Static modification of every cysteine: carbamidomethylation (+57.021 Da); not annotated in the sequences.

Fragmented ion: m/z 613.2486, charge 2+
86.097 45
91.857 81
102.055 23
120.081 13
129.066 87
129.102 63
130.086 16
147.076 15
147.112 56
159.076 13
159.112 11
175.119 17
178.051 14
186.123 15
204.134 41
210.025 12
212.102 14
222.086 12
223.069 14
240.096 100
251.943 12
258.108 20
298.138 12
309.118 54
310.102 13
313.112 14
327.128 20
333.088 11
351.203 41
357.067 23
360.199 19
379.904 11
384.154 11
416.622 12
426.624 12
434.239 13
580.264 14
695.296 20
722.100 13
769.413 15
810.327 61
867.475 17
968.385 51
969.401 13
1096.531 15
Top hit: EQSADDNDFGK [0.99]
Elemental formula: C49H72N14O23; Calculated monoisotopic mass: 1224.4895 Da; Bond coverage: 7 of 10; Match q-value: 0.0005; Protein's organism: Saccharomyces cerevisiae; Order not shown by the fragments: E1-Q2, S3-A4, N7-D8
Annotation: {"102.055": "a1", "120.081": "imm(F)", "129.102": "y1-H2O", "130.086": "y1-NH3", "147.112": "y1", "159.076": "int. SA", "186.123": "y2-H2O", "204.134": "y2", "240.096": "b2-H2O", "258.108": "b2", "327.128": "b3-H2O", "351.203": "y3", "580.264": "y5", "695.296": "y6", "810.327": "y7", "968.385": "y9"}

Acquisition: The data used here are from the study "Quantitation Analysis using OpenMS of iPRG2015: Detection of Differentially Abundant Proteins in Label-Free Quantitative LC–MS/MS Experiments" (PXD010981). The material is from Saccharomyces cerevisiae. Sample conditions: strain: S288c (ATCC 204508); material: tryptic digest of whole cells with spiked-in protein digests; spike-in mixture: sample 1. The proteins underwent trypsin digestion. The instrument in this experiment was Q Exactive; ions were fragmented by HCD.